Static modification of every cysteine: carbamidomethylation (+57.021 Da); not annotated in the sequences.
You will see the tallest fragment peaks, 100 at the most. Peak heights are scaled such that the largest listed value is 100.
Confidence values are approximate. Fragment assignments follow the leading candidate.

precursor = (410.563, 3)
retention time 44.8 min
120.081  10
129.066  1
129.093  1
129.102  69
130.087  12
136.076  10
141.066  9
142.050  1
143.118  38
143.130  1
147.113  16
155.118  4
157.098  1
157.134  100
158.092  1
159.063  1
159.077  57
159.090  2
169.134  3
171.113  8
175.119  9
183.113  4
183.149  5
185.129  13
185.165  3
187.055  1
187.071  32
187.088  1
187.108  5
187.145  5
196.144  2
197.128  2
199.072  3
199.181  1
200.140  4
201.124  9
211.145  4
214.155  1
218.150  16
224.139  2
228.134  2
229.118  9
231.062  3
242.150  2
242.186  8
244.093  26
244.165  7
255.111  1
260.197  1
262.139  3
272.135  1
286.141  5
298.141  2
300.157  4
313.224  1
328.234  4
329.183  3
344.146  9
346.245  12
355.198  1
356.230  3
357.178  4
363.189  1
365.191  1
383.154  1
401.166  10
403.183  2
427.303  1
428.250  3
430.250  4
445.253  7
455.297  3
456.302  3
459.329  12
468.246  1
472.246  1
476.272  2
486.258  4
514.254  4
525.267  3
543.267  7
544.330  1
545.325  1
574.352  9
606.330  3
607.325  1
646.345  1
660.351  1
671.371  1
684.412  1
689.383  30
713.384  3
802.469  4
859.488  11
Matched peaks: 147.11 y1+ +K | 218.15 y2+ +A | 346.25 y3+ +K | 459.33 y4+ +L | 574.35 y5+ +D | 689.38 y6+ +D | 802.47 y7+ +I | 859.49 y8+ +G | 430.25 y8++ | 185.13 b2+ +AI | 300.16 b3+ +D | 129.10 y1-H2O+ | 130.09 y1-NH3+ | 200.14 y2-H2O+ | 201.12 y2-NH3+ | 328.23 y3-H2O+ | 671.37 y6-H2O+ | 157.13 a2+ | 242.15 int(AGI) | 244.09 int(DAG) | 286.14 int(GID) | 313.22 int(LKA) | 344.15 int(IDD) | 357.18 int(IDAG) | 401.17 int(GIDD) | 428.25 int(DLKA)
Top candidate: AIDAGIDDLKAK (almost certain)
Mods: none | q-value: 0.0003 | Source protein: Uncharacterized protein (TDE_2293, Q73KC5) | Measured neutral mass: 1228.667 Da

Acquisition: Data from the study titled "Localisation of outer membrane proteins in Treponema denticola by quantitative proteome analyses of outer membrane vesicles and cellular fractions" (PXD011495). Taxonomy: Treponema denticola ATCC 35405. Recorded for this sample: strain: ATCC 35405. Peptides were produced with trypsin as the protease. The instrument was Q Exactive, and the fragmentation method was HCD.